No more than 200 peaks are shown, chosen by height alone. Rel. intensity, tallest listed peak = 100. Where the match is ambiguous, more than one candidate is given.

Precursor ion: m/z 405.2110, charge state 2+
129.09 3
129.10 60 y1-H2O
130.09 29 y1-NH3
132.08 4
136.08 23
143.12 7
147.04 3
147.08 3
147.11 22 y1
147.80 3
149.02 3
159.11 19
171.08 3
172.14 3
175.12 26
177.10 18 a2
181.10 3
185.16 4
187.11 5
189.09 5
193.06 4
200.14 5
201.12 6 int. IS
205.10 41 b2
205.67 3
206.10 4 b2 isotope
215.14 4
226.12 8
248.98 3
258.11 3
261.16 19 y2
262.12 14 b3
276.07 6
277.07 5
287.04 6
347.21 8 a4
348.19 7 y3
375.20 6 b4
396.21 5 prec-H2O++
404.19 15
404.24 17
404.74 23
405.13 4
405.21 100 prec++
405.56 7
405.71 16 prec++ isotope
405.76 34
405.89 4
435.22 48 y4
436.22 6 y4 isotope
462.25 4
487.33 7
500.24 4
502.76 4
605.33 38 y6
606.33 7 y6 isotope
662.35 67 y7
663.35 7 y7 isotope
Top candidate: FGGISSNK
Confidence: 99%
Next best: none
Mods: none; Chemical formula: C35H56N10O12; Monoisotopic mass: 808.4079 Da; Error: -0.6 ppm; Bond coverage: 7 of 7; From protein: Integrator complex subunit 6 homolog (ints6, Q54Z23); Protein positions: 175-182; Precursor neutral mass: 808.407 Da

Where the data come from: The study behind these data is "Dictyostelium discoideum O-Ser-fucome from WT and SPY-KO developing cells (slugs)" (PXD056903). Biological source: Dictyostelium discoideum. Experimental condition: strain: AX3; genotype: wild type; treatment: immunoprecipitation with anti-O-Ser-fucose antibody; extract: anti-FOS immunoprecipitate. The protein sample was treated with trypsin for digestion. Tandem mass spectra were obtained on Q Exactive Plus by means of HCD fragmentation.